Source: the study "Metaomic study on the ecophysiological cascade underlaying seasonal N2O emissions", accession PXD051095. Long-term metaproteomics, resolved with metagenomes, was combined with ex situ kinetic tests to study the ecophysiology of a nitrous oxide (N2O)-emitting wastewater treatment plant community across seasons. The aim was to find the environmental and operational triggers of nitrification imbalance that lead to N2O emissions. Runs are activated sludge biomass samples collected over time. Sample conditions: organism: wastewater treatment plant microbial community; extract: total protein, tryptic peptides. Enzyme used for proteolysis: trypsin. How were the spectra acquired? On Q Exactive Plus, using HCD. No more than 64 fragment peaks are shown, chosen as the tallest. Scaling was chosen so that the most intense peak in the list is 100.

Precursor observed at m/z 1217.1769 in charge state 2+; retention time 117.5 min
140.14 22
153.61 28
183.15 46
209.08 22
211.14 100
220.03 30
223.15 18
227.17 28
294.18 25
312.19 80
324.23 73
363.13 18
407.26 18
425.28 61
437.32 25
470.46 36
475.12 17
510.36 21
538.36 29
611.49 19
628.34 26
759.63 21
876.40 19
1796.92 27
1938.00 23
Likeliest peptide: TPLLIVPPLINGYEVADLQPDR [possible, 60%]
Measured neutral mass: 2432.339 Da
Fragment assignments: 294.18: b3-H2O, 312.19: b3, 324.23: int. PLL, 407.26: b4-H2O, 425.28: b4, 437.32: int. PLLI, 510.36: a5, 538.36: b5, 628.34: y5, 1796.92: y16